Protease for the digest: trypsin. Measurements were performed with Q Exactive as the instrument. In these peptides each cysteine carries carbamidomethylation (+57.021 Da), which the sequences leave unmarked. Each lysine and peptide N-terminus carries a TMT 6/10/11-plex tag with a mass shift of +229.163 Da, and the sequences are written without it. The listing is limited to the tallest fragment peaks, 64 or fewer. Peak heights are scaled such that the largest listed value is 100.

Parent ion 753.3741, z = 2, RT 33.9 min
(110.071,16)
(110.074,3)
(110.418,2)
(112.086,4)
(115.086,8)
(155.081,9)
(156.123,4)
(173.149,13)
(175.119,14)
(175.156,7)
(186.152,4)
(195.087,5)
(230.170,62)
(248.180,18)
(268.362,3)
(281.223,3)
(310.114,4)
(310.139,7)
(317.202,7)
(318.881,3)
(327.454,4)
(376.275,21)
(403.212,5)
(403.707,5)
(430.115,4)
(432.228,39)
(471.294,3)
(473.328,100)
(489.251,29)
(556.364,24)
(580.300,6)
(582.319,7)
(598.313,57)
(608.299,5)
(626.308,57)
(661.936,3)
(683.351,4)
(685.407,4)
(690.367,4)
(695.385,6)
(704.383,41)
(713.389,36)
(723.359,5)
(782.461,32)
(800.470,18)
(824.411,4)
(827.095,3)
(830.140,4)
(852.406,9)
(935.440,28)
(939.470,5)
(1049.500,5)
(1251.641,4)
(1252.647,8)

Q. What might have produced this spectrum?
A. SDGHPET[+79.9663]PK (high)

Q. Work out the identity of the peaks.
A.
y1: 376.28
y2: 473.33
b1: 317.20
b2: 432.23
b3: 489.25
b4: 626.31
b5: 723.36
b6: 852.41
y3-H3PO4: 556.36
y4-H3PO4: 685.41
y5-H3PO4: 782.46
b4-H2O: 608.30
b7-H3PO4: 935.44
a4: 598.31
a6: 824.41
prec-H3PO4 2+: 704.38
int GH: 195.09
int DGH: 310.11
H immonium: 110.07
cleaved tag: 230.17

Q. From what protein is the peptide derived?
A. Nipped-B-like protein (NIPBL, Q6KC79), residues 718 to 726.